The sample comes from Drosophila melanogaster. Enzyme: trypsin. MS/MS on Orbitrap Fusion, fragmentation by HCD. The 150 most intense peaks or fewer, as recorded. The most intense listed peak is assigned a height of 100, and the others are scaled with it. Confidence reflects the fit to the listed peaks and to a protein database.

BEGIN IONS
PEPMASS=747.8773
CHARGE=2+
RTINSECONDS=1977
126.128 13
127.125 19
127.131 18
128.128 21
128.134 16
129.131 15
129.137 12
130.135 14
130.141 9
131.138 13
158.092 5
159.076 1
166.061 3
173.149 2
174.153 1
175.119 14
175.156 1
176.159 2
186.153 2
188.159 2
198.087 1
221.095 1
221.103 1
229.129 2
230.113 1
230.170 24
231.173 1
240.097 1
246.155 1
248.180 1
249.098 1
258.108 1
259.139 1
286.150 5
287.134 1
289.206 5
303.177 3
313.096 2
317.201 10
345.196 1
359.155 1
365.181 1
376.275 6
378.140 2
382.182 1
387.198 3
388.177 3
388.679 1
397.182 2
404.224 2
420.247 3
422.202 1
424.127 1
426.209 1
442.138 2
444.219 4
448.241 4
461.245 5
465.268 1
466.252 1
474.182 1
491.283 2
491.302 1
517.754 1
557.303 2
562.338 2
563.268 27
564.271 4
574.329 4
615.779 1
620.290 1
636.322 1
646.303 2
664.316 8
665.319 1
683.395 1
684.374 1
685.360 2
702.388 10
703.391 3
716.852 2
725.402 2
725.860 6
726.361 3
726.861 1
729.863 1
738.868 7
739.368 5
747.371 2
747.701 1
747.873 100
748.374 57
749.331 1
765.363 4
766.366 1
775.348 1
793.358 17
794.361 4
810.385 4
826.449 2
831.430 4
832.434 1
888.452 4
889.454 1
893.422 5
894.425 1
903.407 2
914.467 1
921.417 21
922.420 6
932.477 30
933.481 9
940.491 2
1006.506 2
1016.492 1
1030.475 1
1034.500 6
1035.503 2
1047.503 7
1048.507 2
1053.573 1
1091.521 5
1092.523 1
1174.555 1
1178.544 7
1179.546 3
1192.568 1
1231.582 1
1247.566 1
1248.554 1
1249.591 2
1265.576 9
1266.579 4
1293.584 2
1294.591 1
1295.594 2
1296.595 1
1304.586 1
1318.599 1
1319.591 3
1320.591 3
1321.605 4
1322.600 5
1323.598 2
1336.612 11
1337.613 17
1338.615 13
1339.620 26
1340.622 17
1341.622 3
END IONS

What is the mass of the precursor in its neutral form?
Neutral mass = 2 × (m/z − 1.00728) = 1493.740 Da.

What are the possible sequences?
(tmt)-SMDTEQLGTGAR
Estimated confidence: high

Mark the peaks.
126.128 (tag reporter); 127.125 (tag reporter); 127.131 (tag reporter); 128.128 (tag reporter); 128.134 (tag reporter); 129.131 (tag reporter); 129.137 (tag reporter); 130.135 (tag reporter); 130.141 (tag reporter); 131.138 (tag reporter); 158.092 (y1-NH3); 159.076 (int GT); 175.119 (y1); 229.129 (y2-NH3); 230.113 (int TGA); 230.170 (intact tag); 231.173 (intact tag iso1); 240.097 (int EQ-H2O); 246.155 (y2); 258.108 (int EQ); 286.150 (y3-NH3); 287.134 (int GTGA); 289.206 (a1); 303.177 (y3); 317.201 (b1); 359.155 (int TEQ); 387.198 (y4-NH3); 404.224 (y4); 420.247 (a2); 444.219 (y5-NH3); 448.241 (b2); 461.245 (y5); 474.182 (int DTEQ); 557.303 (y6-NH3); 563.268 (b3); 564.271 (b3 iso1); 574.329 (y6); 636.322 (a4); 646.303 (b4-H2O); 664.316 (b4); 665.319 (b4 iso1); 684.374 (y7-H2O); 685.360 (y7-NH3); 702.388 (y7); 703.391 (y7 iso1); 738.868 (p-H2O^2+); 739.368 (p-H2O^2+ iso1); 747.873 (p^2+); 748.374 (p^2+ iso1); 765.363 (a5); 766.366 (a5 iso1); 775.348 (b5-H2O); 793.358 (b5); 794.361 (b5 iso1); 831.430 (y8); 832.434 (y8 iso1); 893.422 (a6); 894.425 (a6 iso1); 903.407 (b6-H2O); 914.467 (y9-H2O); 921.417 (b6); 922.420 (b6 iso1); 932.477 (y9); 933.481 (y9 iso1); 1006.506 (a7); 1016.492 (b7-H2O); 1030.475 (y10-NH3); 1034.500 (b7); 1035.503 (b7 iso1); 1047.503 (y10); 1048.507 (y10 iso1); 1091.521 (b8); 1092.523 (b8 iso1); 1174.555 (b9-H2O); 1178.544 (y11); 1179.546 (y11 iso1); 1192.568 (b9); 1231.582 (b10-H2O); 1249.591 (b10)